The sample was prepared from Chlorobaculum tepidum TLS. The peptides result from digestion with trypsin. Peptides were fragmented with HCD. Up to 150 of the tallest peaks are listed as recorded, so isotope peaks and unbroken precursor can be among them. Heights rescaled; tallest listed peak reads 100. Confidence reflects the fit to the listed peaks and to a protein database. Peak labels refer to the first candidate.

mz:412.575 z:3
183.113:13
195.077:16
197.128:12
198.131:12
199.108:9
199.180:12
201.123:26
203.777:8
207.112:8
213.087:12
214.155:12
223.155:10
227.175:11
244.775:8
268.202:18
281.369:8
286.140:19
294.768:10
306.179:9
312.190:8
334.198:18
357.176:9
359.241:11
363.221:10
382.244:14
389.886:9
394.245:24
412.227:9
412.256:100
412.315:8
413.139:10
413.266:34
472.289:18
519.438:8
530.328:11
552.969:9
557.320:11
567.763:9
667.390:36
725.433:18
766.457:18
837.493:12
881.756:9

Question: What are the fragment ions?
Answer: 530.328 is y(4), 667.390 is y(5), 334.198 is y(5)²⁺, 766.457 is y(6), 837.493 is y(7), 286.140 is b(3), 357.176 is internal GDLA

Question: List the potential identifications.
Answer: IGDLAVHIIER
Estimated confidence: confident

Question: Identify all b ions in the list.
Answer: b3.

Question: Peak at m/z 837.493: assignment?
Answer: m/z 837.493 is identified as y(7), representing the last 7 residues (AVHIIER), charge 1+.